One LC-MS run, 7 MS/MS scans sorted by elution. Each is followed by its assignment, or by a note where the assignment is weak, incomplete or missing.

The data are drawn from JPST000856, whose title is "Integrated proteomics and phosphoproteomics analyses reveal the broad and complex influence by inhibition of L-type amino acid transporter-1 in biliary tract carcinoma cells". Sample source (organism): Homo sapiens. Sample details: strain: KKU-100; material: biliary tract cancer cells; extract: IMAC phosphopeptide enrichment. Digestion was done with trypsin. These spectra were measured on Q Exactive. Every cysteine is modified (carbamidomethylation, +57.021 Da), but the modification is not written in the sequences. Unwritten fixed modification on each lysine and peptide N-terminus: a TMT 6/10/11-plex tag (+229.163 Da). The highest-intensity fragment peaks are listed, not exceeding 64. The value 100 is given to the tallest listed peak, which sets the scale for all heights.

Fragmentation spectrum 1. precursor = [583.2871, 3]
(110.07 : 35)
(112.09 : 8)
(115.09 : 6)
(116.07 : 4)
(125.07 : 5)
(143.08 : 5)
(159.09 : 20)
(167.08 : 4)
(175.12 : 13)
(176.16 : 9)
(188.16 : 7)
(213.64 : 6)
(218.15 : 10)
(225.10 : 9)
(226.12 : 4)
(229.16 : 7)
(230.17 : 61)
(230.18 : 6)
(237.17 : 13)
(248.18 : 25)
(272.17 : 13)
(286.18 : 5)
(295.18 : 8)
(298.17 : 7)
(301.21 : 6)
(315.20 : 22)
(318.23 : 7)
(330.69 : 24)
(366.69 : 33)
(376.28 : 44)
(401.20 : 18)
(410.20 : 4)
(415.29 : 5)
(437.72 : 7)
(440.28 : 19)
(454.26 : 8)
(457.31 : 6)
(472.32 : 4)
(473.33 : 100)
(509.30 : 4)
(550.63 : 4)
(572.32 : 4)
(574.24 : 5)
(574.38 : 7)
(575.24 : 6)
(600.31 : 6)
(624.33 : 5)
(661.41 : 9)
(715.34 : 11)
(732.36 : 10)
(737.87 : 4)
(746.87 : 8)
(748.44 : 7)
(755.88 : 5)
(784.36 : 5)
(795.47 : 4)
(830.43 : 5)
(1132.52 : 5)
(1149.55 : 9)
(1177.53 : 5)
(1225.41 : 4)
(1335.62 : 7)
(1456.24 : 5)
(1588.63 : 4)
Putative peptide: ARCDS(ph)TSSTPK (85%); or ARCDST(ph)SSTPK (15%)
The doubt is over which residue is modified.
Precursor error: +1.0 ppm | Residues whose order the peaks leave open: C3-D4, S5-T6
Labelled peaks (top candidate):
376.28  y1
473.33  y2
237.17  y2^2
574.38  y3
661.41  y4
748.44  y5
301.21  b1
457.31  b2
229.16  b2^2
732.36  b4
366.69  b4^2
440.28  b2-NH3
600.31  b3-NH3
715.34  b4-NH3
401.20  b5-H3PO4^2
550.63  precursor-H3PO4^3
112.09  imm(R-NH3)
230.17  cleaved tag

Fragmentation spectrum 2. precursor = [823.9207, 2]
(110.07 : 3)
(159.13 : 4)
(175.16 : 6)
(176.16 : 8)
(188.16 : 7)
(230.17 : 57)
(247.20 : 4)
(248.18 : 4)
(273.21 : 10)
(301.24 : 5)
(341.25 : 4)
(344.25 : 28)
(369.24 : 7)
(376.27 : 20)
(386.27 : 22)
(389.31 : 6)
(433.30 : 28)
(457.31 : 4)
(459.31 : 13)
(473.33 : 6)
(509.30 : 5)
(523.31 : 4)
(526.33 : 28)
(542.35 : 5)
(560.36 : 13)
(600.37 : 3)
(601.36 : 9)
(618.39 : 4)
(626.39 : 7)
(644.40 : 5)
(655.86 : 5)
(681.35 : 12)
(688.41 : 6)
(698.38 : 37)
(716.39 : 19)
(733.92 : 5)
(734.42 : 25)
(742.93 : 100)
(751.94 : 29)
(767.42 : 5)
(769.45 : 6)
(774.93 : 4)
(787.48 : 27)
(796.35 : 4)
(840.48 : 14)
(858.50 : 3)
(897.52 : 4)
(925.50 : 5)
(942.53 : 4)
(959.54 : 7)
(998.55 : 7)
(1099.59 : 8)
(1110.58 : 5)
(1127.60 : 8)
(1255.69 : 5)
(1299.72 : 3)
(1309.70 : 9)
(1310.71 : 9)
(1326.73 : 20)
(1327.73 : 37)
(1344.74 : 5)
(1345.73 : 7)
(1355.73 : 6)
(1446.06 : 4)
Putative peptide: RASGDVQT(ph)M(ox)K (60%); or RAS(ph)GDVQTM(ox)K (40%)
The doubt is over which residue is modified.
Labelled peaks (top candidate):
376.27  y1
523.31  y2
386.27  b1
457.31  b2
601.36  b4
716.39  b5
459.31  y2-CH4SO
526.33  b3-H2O
698.38  b5-H2O
925.50  b7-H2O
774.93  precursor-H3PO4^2
230.17  cleaved tag

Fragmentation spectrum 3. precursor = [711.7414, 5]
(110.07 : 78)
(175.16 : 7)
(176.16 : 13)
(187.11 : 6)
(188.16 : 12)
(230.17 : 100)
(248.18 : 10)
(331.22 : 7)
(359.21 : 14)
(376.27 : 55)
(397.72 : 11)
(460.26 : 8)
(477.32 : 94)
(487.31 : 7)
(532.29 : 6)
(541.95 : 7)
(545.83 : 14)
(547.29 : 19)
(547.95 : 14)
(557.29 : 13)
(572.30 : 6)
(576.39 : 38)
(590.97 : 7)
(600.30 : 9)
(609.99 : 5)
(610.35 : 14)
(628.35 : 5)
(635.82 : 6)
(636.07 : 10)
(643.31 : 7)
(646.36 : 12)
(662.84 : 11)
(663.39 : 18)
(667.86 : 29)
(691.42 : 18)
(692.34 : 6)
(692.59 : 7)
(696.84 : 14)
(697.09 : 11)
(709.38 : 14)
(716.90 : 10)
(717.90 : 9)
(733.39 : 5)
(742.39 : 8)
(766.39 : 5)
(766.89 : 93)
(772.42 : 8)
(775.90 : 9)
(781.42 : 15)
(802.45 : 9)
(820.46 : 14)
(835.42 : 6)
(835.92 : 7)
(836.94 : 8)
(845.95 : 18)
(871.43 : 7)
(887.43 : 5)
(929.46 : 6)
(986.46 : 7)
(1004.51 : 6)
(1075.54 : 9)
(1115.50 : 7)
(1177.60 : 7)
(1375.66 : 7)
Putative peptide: ETSVSKEDT(ph)DHEEKAS(ph)NEDVTK (90%)
Precursor error: -5.0 ppm | Residues whose order the peaks leave open: T9-N17
Labelled peaks:
376.27  y1
477.32  y2
576.39  y3
691.42  y4
820.46  y5
359.21  b1
460.26  b2
547.29  b3
646.36  b4
733.39  b5
545.83  b6^2
610.35  b7^2
667.86  b8^2
802.45  y5-H2O
628.35  b4-H2O
709.38  b9-H3PO4^2
766.89  b10-H3PO4^2
835.42  b11-H3PO4^2
331.22  a1
187.11  internal SV
487.31  internal KE
110.07  imm(H)
230.17  cleaved tag
835.92  b11-H3PO4^2 M+1

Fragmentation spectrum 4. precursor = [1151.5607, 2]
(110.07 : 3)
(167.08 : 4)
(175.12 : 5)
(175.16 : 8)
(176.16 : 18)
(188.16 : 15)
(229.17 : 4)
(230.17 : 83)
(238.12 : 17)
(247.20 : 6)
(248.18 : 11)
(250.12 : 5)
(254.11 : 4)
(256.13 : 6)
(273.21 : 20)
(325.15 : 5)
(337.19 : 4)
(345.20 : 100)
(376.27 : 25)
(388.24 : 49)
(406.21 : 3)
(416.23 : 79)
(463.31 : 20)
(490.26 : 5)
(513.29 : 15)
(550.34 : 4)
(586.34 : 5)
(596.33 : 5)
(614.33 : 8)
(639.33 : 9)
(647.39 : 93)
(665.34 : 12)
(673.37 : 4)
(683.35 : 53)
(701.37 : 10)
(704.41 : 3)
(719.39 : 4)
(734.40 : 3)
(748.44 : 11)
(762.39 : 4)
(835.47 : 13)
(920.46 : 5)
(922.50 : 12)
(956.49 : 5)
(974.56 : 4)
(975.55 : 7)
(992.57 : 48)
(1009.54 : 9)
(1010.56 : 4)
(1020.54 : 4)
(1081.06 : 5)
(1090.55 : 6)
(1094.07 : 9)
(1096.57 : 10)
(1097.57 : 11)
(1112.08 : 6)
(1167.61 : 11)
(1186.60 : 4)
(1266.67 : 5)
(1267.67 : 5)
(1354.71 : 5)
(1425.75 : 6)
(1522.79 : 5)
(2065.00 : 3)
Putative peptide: DAPTSPAS(ph)VASSSSTPSSK (75%); or DAPTS(ph)PASVASSSSTPSSK (25%)
The doubt is over which residue is modified.
Labelled peaks (top candidate):
376.27  y1
463.31  y2
550.34  y3
647.39  y4
748.44  y5
835.47  y6
922.50  y7
1009.54  y8
1096.57  y9
1167.61  y10
1266.67  y11
345.20  b1
416.23  b2
513.29  b3
614.33  b4
701.37  b5
596.33  b4-H2O
683.35  b5-H2O
388.24  a2
586.34  a4
673.37  a5
238.12  internal SPA-H2O
256.13  internal SPA
230.17  cleaved tag
1097.57  y9 M+1
1267.67  y11 M+1

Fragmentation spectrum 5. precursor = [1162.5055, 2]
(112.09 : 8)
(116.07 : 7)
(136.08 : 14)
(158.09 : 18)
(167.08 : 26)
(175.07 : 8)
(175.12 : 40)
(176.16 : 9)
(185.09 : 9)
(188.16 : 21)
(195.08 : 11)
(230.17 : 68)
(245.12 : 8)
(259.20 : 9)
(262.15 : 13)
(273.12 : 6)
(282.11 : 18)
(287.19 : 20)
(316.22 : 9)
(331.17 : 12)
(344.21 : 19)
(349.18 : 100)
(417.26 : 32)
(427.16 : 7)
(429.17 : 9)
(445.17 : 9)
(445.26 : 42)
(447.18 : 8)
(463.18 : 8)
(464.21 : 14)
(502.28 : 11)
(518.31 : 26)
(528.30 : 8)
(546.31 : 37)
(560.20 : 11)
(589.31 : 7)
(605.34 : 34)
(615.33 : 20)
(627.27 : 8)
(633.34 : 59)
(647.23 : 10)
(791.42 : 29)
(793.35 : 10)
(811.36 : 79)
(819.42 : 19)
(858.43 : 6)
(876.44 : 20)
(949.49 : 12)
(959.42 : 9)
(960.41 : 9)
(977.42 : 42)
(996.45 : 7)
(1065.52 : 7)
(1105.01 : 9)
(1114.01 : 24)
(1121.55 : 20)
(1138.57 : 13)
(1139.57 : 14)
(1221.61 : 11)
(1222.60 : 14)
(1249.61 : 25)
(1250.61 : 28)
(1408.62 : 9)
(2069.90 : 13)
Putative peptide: GGTTSWGTSGQPS(ph)PSYDSSR (98%)
Precursor error: +0.3 ppm | Residues whose order the peaks leave open: T8-G10, P12-S13, P14-S15
Labelled peaks:
175.12  y1
262.15  y2
349.18  y3
464.21  y4
627.27  y5
811.36  y7
287.19  b1
344.21  b2
445.26  b3
546.31  b4
633.34  b5
819.42  b6
876.44  b7
1121.55  b10
1249.61  b11
158.09  y1-NH3
245.12  y2-NH3
331.17  y3-H2O
447.18  y4-NH3
793.35  y7-H2O
528.30  b4-H2O
615.33  b5-H2O
858.43  b7-H2O
259.20  a1
316.22  a2
417.26  a3
518.31  a4
605.34  a5
791.42  a6
1221.61  a11
167.08  internal PS-H2O
175.07  internal SS
185.09  internal PS
273.12  internal SGQ
463.18  internal PSYD
112.09  imm(R-NH3)
136.08  imm(Y)
230.17  cleaved tag
1222.60  a11 M+1
1250.61  b11 M+1

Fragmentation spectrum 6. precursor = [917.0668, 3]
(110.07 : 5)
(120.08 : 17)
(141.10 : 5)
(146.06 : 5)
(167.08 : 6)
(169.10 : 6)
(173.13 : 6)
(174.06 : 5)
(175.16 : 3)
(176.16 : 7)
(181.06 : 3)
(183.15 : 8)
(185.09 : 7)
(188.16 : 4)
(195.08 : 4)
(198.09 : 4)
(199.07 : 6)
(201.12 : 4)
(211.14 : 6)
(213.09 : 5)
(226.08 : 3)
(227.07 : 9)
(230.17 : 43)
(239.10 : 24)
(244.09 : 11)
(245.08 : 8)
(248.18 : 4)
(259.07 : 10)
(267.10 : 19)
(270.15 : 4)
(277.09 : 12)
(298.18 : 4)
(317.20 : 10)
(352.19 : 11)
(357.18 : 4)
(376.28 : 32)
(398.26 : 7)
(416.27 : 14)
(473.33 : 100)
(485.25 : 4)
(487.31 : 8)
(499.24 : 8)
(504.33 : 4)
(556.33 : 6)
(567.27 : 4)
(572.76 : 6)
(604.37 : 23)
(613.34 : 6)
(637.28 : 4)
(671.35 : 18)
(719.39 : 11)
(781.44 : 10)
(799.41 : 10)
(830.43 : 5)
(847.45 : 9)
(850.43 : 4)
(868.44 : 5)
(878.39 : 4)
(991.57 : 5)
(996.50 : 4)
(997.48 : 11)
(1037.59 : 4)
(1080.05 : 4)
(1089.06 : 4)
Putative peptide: SVASNQS(ph)EM(ox)EFS(ph)SLQDMPK (35%); or SVASNQS(ph)EM(ox)EFSS(ph)LQDMPK (25%); or SVASNQSEM(ox)EFS(ph)S(ph)LQDMPK (10%); or SVAS(ph)NQS(ph)EM(ox)EFSSLQDMPK (10%); or none of these (20%)
The doubt is over which residue is modified.
Labelled peaks (top candidate):
376.28  y1
473.33  y2
604.37  y3
719.39  y4
847.45  y5
317.20  b1
416.27  b2
487.31  b3
830.43  y5-NH3
398.26  b2-H2O
556.33  b4-H2O
671.35  b5-NH3
799.41  b6-NH3
173.13  internal SL-CO
201.12  internal SL
244.09  internal QD
259.07  internal EM(ox)-H2O
277.09  internal EM(ox)
357.18  internal LQD
120.08  imm(F)
230.17  cleaved tag

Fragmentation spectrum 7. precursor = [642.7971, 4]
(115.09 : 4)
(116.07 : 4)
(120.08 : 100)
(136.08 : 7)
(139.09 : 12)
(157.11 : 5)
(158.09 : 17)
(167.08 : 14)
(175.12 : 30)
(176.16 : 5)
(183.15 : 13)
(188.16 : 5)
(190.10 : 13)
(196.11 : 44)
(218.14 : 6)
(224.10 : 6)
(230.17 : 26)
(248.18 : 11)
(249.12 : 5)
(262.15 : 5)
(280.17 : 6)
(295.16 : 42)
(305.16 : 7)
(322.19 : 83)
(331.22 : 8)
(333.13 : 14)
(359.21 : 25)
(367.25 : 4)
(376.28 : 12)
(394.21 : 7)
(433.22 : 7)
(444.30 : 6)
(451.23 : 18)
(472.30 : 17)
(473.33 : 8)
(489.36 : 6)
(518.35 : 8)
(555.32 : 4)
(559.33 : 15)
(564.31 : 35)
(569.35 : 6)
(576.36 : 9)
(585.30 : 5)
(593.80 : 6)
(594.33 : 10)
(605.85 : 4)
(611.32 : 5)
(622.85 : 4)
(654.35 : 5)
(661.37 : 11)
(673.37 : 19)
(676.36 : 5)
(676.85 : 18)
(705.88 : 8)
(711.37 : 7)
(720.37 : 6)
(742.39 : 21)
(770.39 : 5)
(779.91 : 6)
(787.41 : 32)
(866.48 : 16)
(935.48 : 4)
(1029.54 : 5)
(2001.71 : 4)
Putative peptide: ELSNS(ph)PLRENSFGS(ph)PLEFR (98%)
Precursor error: -2.7 ppm | Residues whose order the peaks leave open: S5-S14
Labelled peaks:
175.12  y1
322.19  y2
451.23  y3
564.31  y4
661.37  y5
359.21  b1
472.30  b2
559.33  b3
673.37  b4
157.11  y1-H2O
158.09  y1-NH3
305.16  y2-NH3
433.22  y3-H2O
787.41  y7-H3PO4
394.21  y7-H3PO4^2
742.39  b5-H3PO4
676.36  b10-H3PO4^2
331.22  a1
444.30  a2
367.25  internal PLR
120.08  imm(F)
230.17  cleaved tag